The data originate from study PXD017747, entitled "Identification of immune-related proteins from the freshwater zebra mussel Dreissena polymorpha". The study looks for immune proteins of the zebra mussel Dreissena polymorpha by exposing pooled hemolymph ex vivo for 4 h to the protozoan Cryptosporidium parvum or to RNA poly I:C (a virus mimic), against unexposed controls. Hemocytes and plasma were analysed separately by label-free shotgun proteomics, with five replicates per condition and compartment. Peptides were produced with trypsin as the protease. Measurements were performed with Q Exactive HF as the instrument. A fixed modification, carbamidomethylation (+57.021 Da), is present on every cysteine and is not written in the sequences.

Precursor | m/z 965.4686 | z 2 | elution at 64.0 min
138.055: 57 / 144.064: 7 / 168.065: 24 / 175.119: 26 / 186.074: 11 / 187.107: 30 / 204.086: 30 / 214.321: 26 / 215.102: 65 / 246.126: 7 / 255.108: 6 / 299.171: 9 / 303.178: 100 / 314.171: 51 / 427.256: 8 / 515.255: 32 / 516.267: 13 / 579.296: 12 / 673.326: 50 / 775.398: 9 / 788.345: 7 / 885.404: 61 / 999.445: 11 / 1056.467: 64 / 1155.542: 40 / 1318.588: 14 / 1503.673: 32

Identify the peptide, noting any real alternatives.
DVVLGQYVGNPDGTPDQR, 99%

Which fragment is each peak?
y_1 = 175.119, a_2 = 187.107, b_2 = 215.102, internal-LGQ = 299.171, y_2 = 303.178, b_3 = 314.171, b_4 = 427.256, y_4 = 515.255, y_6 = 673.326, b_7 = 775.398, y_7 = 788.345, y_8 = 885.404, y_9 = 999.445, y_10 = 1056.467, y_11 = 1155.542, y_12 = 1318.588, y_14 = 1503.673